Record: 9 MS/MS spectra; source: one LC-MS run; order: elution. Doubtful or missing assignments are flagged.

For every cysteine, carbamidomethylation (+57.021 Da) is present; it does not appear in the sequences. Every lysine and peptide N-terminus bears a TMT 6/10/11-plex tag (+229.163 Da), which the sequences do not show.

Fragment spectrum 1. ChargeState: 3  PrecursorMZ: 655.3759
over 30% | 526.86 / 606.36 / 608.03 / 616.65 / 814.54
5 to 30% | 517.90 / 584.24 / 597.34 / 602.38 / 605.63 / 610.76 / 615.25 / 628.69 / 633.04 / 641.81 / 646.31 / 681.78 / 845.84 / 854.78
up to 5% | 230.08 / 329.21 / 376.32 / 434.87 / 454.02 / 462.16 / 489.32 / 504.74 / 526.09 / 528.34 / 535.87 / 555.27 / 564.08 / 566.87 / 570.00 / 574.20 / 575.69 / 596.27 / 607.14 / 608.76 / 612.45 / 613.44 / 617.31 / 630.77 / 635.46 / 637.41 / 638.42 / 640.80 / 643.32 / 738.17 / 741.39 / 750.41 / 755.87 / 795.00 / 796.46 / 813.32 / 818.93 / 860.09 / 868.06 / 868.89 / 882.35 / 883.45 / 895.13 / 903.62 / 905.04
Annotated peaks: [(376.32, "y1+"), (602.38, "y3+"), (814.54, "y5+"), (681.78, "b8++"), (795.00, "b10++"), (526.86, "b6-H3PO4++"), (633.04, "b8-H3PO4++")]
Best candidate: HSGKTT[+79.9663]PDIIK (high, 95%)
Formula: C76[13C]12H150N18[15N]3O26P
Share of listed intensity explained: 36%
Protein's organism: Homo sapiens
Observed mass: 1963.106 Da

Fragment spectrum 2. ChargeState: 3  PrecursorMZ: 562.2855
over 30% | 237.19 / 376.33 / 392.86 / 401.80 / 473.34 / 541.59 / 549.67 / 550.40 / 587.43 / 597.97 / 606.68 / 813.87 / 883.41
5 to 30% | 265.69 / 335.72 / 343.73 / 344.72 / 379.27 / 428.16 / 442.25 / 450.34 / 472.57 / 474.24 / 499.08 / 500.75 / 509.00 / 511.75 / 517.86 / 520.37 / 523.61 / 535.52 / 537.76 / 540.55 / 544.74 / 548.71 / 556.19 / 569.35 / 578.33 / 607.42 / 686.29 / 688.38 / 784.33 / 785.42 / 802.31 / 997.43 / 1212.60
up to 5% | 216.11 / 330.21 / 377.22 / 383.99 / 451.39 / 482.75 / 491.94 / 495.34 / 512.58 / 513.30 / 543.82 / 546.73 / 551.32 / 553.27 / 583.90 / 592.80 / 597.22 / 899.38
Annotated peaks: [(376.33, "y1+"), (473.34, "y2+"), (237.19, "y2++"), (265.69, "y3++"), (587.43, "y4+"), (688.38, "y5+"), (344.72, "y5++"), (401.80, "y6++"), (544.74, "y8++"), (784.33, "b4+"), (883.41, "b5+"), (997.43, "b6+"), (549.67, "b7++"), (578.33, "b8++"), (1212.60, "b9+"), (606.68, "b9++"), (513.30, "y3-NH3+"), (335.72, "y5-H2O++"), (535.52, "y8-H2O++"), (686.29, "b4-H3PO4+"), (899.38, "b6-H3PO4+"), (450.34, "b6-H3PO4++"), (500.75, "b7-H3PO4++"), (597.97, "b9-H2O++"), (392.86, "b4++ or y6-H2O++"), (442.25, "b5++ or y7-H2O++"), (569.35, "y4-H2O+ or b8-H2O++"), (785.42, "b5-H3PO4+ or y6-NH3+"), (377.22, "y1+ isotope"), (474.24, "y2+ isotope")]
Best candidate: S[+79.9663]NSWVNTGGPK (low, 60%); or SNS[+79.9663]WVNTGGPK (low, 40%)
Protein's organism: Homo sapiens
Observed mass: 1683.835 Da

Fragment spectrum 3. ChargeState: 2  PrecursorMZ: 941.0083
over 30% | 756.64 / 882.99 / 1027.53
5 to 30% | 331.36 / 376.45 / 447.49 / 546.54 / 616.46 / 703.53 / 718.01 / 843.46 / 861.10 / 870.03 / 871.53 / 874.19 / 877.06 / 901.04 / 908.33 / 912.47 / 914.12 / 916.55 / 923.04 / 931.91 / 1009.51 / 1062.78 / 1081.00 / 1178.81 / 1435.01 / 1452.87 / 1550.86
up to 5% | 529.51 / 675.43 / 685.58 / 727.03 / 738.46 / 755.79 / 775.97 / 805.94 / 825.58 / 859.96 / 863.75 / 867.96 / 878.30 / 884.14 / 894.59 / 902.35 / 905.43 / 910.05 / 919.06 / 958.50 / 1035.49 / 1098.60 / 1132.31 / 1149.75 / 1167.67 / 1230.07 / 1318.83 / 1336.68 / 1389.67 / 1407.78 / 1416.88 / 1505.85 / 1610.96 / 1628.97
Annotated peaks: [(376.45, "y1+"), (447.49, "y2+"), (546.54, "y3+"), (756.64, "y5+"), (1178.81, "y9+"), (1550.86, "y13+"), (775.97, "y13++"), (331.36, "b1+"), (616.46, "b4+"), (703.53, "b5+"), (871.53, "b7+"), (958.50, "b8+"), (1435.01, "b12+"), (1505.85, "b13+"), (825.58, "y6-H3PO4+"), (1167.67, "y10-H3PO4+"), (1452.87, "y13-H3PO4+"), (727.03, "y13-H3PO4++"), (685.58, "b5-H2O+"), (1027.53, "b9-H3PO4+"), (1416.88, "b12-H2O+"), (1407.78, "b13-H3PO4+"), (675.43, "a5+")]
Best candidate: TPTSSPASS[+79.9663]PLVAK (very high, 98%)
Formula: C74[13C]8H140N17[15N]2O28P
Share of listed intensity explained: 40%
Protein's organism: Homo sapiens
Observed mass: 1880.002 Da

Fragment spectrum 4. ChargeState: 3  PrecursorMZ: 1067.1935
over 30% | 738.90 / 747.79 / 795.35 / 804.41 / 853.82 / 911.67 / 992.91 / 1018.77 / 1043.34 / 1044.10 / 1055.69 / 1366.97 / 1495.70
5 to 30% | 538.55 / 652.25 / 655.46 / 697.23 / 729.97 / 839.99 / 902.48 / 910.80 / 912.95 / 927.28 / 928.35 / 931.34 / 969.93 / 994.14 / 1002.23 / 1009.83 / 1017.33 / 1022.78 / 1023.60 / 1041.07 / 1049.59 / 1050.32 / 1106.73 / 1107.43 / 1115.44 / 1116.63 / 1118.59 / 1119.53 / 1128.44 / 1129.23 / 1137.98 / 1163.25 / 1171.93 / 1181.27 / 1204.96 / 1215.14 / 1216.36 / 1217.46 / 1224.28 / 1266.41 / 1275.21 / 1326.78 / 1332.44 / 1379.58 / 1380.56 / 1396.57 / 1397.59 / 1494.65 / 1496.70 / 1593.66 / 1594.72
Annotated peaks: [(652.25, "y6+"), (927.28, "y9+"), (1115.44, "y11+"), (1216.36, "y12+"), (1379.58, "y13+"), (1494.65, "y14+"), (747.79, "y14++"), (1593.66, "y15+"), (697.23, "b10++"), (804.41, "b12++"), (992.91, "b15++"), (1043.34, "b16++"), (1224.28, "b20++"), (655.46, "y7-H3PO4+"), (1118.59, "y12-H3PO4+"), (1396.57, "y14-H3PO4+"), (1215.14, "b20-H2O++"), (853.82, "y16++ or b13++"), (928.35, "y9+ isotope"), (1217.46, "y12+ isotope"), (1594.72, "y15+ isotope")]
Best candidate: KVTGTEGSSSTLVDYTSTSSTGGS[+79.9663]PVR (high, 85%); or other (very low, 15%)
Formula: C125[13C]8H222N33[15N]2O53P
Share of listed intensity explained: 36%
Protein's organism: Homo sapiens
Observed mass: 3198.559 Da

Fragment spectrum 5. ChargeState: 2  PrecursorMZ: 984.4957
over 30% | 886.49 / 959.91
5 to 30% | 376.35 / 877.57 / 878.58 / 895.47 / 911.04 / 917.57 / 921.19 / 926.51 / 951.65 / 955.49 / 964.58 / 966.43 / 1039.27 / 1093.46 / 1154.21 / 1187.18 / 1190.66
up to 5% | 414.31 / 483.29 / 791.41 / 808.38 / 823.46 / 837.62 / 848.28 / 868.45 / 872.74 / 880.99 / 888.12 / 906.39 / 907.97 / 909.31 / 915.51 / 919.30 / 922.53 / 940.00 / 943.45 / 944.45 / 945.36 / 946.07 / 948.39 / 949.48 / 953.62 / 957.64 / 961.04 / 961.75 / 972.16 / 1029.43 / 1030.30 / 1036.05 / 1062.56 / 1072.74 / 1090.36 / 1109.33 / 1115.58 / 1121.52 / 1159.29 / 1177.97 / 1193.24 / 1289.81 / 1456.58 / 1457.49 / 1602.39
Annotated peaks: [(376.35, "y1+"), (949.48, "y7+"), (414.31, "b2+"), (906.39, "b6+"), (1090.36, "b8+"), (1289.81, "y11-H3PO4+"), (1456.58, "y12-H3PO4+"), (483.29, "b3-H3PO4+"), (808.38, "b6-H3PO4+")]
Best candidate: AIS[+79.9663]T[+79.9663]GSLASSTLNK (low, 50%); or AIS[+79.9663]TGS[+79.9663]LASSTLNK (low, 40%); or other (very low, 10%)
Protein's organism: Homo sapiens
Observed mass: 1966.977 Da

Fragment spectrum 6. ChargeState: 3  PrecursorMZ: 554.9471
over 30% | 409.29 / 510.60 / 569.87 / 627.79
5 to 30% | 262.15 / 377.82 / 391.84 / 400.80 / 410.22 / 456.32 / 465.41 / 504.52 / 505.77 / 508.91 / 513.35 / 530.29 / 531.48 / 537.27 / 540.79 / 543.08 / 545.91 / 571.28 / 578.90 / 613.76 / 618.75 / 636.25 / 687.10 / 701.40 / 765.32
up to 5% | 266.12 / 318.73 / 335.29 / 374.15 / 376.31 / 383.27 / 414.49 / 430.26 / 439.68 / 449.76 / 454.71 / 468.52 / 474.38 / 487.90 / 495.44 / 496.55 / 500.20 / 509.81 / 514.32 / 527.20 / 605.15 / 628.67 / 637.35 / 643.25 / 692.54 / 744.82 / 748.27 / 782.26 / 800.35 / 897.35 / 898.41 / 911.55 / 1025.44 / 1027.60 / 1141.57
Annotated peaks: [(262.15, "y2+"), (409.29, "y3+"), (636.25, "y5+"), (765.32, "y6+"), (383.27, "y6++"), (430.26, "b2+"), (531.48, "b3+"), (449.76, "b6++"), (1027.60, "b7+"), (1141.57, "b8+"), (571.28, "b8++"), (627.79, "b9++"), (701.40, "b10++"), (474.38, "y8-H3PO4++"), (513.35, "b3-H2O+"), (400.80, "b6-H3PO4++"), (465.41, "b7-H3PO4++"), (578.90, "b9-H3PO4++"), (618.75, "b9-H2O++"), (410.22, "y3+ isotope"), (514.32, "b3-H2O+ isotope"), (637.35, "y5+ isotope")]
Best candidate: SLTSS[+79.9663]LENIFSR (moderate, 70%); or SLTS[+79.9663]SLENIFSR (very low, 25%)
Protein's organism: Homo sapiens
Observed mass: 1661.819 Da

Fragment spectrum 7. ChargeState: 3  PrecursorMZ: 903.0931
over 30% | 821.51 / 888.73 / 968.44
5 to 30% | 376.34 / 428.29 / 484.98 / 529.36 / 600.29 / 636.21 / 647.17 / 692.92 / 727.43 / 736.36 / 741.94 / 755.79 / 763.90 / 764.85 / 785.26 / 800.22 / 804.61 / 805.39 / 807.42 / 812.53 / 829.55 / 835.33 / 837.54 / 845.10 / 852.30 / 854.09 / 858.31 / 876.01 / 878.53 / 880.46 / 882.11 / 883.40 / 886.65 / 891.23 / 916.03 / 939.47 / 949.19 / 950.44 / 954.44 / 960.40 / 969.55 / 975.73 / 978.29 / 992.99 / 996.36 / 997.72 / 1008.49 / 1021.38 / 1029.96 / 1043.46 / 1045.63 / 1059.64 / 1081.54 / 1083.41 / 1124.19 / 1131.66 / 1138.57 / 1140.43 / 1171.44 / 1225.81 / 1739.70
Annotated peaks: [(428.29, "y4+"), (529.36, "y5+"), (600.29, "y6+"), (800.22, "y8+"), (968.44, "y10+"), (484.98, "y10++"), (1081.54, "y11+"), (1138.57, "y12+"), (1225.81, "y13+"), (763.90, "y16++"), (876.01, "y18++"), (992.99, "y20++"), (636.21, "b4+"), (741.94, "b12++"), (785.26, "b13++"), (1739.70, "b15+"), (954.44, "b17++"), (1140.43, "b21++"), (950.44, "y10-H2O+"), (939.47, "b7-H2O+"), (996.36, "b8-H2O+"), (1083.41, "b9-H3PO4+"), (692.92, "b12-H3PO4++"), (736.36, "b13-H3PO4++"), (821.51, "b15-H3PO4++"), (1045.63, "b19-H2O++"), (1131.66, "b21-H2O++"), (969.55, "y10+ isotope")]
Best candidate: S[+79.9663]PAASSFGS[+79.9663]PGFSGLPASLATGPVR (very low, 35%); or S[+79.9663]PAASS[+79.9663]FGSPGFSGLPASLATGPVR (very low, 30%); or S[+79.9663]PAAS[+79.9663]SFGSPGFSGLPASLATGPVR (very low, 25%)
Protein's organism: Homo sapiens
Observed mass: 2706.257 Da

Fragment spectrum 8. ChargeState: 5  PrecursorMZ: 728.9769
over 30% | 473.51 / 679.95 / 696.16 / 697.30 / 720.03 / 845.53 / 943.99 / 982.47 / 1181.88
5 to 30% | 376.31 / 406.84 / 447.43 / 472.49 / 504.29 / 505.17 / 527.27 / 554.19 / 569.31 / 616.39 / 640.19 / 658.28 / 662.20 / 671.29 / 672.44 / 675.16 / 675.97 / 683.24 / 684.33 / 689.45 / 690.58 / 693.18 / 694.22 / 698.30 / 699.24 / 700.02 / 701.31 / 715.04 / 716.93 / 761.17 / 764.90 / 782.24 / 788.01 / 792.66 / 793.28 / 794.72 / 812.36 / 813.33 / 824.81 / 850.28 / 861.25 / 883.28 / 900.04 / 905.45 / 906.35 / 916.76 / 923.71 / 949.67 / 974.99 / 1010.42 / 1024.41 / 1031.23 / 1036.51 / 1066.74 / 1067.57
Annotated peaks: [(376.31, "y1+"), (473.51, "y2+"), (812.36, "y5+"), (406.84, "y5++"), (845.53, "y20+++"), (982.47, "y24+++"), (697.30, "b4+"), (943.99, "b15++"), (1181.88, "b19++"), (1036.51, "y7-H2O+"), (569.31, "b3+ or y3-NH3+"), (698.30, "b4+ isotope"), (813.33, "y5+ isotope")]
Best candidate: LPEQPVDVPS[+79.9663]EIADSSMTRPQELPELPK (low, 45%); or LPEQPVDVPSEIADS[+79.9663]SMTRPQELPELPK (very low, 25%); or LPEQPVDVPSEIADSS[+79.9663]MTRPQELPELPK (very low, 15%); or other (very low, 15%)
Protein's organism: Homo sapiens
Observed mass: 3639.848 Da

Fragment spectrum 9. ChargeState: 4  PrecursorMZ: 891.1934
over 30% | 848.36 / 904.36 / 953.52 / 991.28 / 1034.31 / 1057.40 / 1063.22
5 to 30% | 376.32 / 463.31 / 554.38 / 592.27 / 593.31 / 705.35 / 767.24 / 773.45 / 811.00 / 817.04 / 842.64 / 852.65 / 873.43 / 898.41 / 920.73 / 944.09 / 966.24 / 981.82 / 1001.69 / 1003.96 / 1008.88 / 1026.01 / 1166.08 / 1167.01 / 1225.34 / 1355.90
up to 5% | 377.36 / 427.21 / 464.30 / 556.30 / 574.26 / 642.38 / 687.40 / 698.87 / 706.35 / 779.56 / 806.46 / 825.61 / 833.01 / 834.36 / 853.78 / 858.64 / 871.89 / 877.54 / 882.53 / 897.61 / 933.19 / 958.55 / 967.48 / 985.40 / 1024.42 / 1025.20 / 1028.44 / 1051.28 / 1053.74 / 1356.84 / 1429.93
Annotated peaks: [(376.32, "y1+"), (463.31, "y2+"), (592.27, "y3+"), (705.35, "y4+"), (852.65, "y5+"), (698.87, "b9++"), (904.36, "b22+++"), (991.28, "b24+++"), (1034.31, "b25+++"), (1063.22, "b26+++"), (574.26, "y3-H2O+"), (687.40, "y4-H2O+"), (897.61, "b14-H3PO4++"), (1025.20, "b17-H3PO4++"), (811.00, "b12-H2O++ or b20-H2O+++"), (953.52, "b23+++ or y15-H2O++"), (377.36, "y1+ isotope"), (464.30, "y2+ isotope"), (593.31, "y3+ isotope"), (706.35, "y4+ isotope"), (853.78, "y5+ isotope")]
Best candidate: IRS[+79.9663]EDEEDLGNARPSAPSTLFDFLESK (low, 45%); or IRSEDEEDLGNARPSAPS[+79.9663]TLFDFLESK (very low, 20%); or IRSEDEEDLGNARPSAPST[+79.9663]LFDFLESK (very low, 15%); or IRSEDEEDLGNARPS[+79.9663]APSTLFDFLESK (very low, 10%)
Protein's organism: Homo sapiens
Observed mass: 3560.744 Da

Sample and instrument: Taxon: Homo sapiens. The study examines how short (3 h) amino acid withdrawal remodels the phosphoproteome of cytosolic and nuclear fractions of HEK293T cells. Fractionated samples from fed and starved cells were combined by TMT labelling, enriched for phosphopeptides and split into high-pH fractions. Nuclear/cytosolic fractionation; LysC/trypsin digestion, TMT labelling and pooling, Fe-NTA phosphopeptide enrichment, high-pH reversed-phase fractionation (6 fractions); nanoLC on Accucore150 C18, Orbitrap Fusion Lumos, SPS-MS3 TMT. The sample: strain: HEK293T; material: cells; extract: phosphopeptide enrichment (Fe-NTA); fraction: 6. Enzyme used for proteolysis: trypsin. Data were collected with CID fragmentation on Orbitrap Fusion Lumos. Fragment tolerance: 0.5 m/z.